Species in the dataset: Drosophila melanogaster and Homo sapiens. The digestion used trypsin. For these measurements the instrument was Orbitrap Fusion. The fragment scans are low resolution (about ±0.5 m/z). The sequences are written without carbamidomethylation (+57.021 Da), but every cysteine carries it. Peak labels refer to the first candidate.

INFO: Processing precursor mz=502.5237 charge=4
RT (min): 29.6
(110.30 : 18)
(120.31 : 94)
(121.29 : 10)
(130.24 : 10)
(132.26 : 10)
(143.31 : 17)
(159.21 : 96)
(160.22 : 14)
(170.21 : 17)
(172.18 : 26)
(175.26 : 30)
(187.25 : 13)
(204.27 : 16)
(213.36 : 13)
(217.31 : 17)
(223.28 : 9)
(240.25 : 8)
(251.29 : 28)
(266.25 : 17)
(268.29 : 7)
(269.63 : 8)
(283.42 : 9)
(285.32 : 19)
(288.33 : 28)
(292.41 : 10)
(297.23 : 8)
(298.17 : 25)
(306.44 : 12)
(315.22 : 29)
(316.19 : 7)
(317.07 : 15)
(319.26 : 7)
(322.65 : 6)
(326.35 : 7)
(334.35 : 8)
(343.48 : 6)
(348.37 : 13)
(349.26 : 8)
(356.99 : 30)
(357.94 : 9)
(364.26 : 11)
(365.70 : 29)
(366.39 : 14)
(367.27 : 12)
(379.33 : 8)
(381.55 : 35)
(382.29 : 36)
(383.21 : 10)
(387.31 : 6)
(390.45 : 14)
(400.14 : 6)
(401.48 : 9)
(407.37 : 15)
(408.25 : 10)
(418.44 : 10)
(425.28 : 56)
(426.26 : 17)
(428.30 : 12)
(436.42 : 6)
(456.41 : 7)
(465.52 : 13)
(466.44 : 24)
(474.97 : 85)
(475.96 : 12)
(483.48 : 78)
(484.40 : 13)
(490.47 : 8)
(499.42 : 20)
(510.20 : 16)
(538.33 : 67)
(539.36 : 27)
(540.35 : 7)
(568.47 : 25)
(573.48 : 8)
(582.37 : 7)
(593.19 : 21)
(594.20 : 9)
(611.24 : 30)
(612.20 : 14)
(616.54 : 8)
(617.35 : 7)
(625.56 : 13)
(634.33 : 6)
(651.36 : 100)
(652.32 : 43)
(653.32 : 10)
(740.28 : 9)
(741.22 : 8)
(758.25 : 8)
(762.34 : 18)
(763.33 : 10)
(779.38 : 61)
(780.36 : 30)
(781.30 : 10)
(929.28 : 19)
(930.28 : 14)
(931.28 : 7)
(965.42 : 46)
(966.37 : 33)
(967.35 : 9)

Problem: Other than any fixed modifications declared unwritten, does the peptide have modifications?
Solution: None.

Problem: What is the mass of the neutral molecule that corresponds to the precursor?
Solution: Multiplying (m/z − 1.00728) by 4 gives a neutral mass of 2006.066 Da.

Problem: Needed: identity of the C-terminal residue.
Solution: Arginine (R).

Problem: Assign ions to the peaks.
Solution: imm(F) (120.31), imm(W) (159.21), y1 (175.26), y3(2+) (213.36), y4(2+) (269.63), y2 (288.33), b5(2+) (306.44), y5(2+) (326.35), b3-H2O (364.26), b3 (382.29), b3 iso1 (383.21), y6(2+) (390.45), y3 (425.28), y3 iso1 (426.26), b8(2+) (465.52), y7(2+) (483.48), b4 (510.20), y4 (538.33), y4 iso1 (539.36), y9(2+) (568.47), b5-H2O (593.19), b5-H2O iso1 (594.20), b5 (611.24), b5 iso1 (612.20), y10(2+) (625.56), y5-NH3 (634.33), y5 (651.36), y5 iso1 (652.32), b6 (758.25), y6 (779.38), y6 iso1 (780.36), b8 (929.28), b8 iso1 (930.28), y7 (965.42), y7 iso1 (966.37)

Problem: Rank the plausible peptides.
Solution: MLHQTFNGIWQLLHIR
How sure: 0.99

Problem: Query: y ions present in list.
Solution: y1, y2, y3, y4, y5, y6, y7, y9 and y10.

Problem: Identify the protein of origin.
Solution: Integrator complex subunit 3 (IntS3, Q7PLS8, Drosophila melanogaster), residues 257 to 272.

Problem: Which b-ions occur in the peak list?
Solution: b3, b4, b5, b6 and b8.